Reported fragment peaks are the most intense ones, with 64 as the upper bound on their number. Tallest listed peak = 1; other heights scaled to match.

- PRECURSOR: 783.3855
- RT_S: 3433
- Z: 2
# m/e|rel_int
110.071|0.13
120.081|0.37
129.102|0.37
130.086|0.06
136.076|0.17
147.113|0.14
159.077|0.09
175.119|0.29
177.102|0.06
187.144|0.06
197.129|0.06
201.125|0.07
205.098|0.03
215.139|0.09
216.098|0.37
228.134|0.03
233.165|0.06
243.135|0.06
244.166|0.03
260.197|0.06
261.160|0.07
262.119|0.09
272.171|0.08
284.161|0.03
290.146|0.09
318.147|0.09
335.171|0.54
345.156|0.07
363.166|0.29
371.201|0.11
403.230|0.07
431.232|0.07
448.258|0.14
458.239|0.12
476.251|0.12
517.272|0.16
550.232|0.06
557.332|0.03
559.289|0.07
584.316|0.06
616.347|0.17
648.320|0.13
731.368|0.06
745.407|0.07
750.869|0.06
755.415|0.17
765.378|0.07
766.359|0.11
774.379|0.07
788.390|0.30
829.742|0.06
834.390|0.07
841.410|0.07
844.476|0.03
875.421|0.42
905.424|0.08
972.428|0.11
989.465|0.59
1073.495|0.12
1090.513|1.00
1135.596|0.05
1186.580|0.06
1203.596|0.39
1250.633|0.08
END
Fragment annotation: 175.119 (y(1) +R), 290.146 (y(2) +D), 403.230 (y(3) +L), 517.272 (y(4) +N), 616.347 (y(5) +V), 731.368 (y(6) +D), 788.390 (y(7) +G), 875.421 (y(8) +S), 989.465 (y(9) +N), 1090.513 (y(10) +T), 1203.596 (y(11) +L), 159.077 (b(2) +TG), 216.098 (b(3) +G), 363.166 (b(4) +F), 476.251 (b(5) +L), 1073.495 (y(10)-NH3), 1186.580 (y(11)-NH3), 345.156 (b(4)-H2O), 458.239 (b(5)-H2O), 559.289 (b(6)-H2O), 335.171 (a(4)), 448.258 (a(5)), 774.379 (precursor-H2O++), 177.102 (int GF-CO), 187.144 (int LT-CO), 197.129 (int LT-H2O), 205.098 (int GF), 215.139 (int LT), 228.134 (int NL), 233.165 (int FL-CO), 261.160 (int FL), 262.119 (int GGF), 120.081 (immonium F)
Candidate sequences:
* TGGFLTNSGDVNLDR | 99%
Chemical formula: C65H104N20O25
Error: +5.3 ppm
Share of listed intensity explained: 70%
Bonds covered: 13 of 14
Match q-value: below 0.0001
Species: Nasonia vitripennis

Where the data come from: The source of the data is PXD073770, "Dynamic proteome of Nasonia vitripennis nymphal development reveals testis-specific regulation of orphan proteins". organism=Nasonia vitripennis. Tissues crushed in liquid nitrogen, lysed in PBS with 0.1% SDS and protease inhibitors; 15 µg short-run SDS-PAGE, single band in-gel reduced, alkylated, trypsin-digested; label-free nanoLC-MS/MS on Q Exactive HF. Proteins were subjected to digestion with trypsin. Which instrument? Q Exactive HF.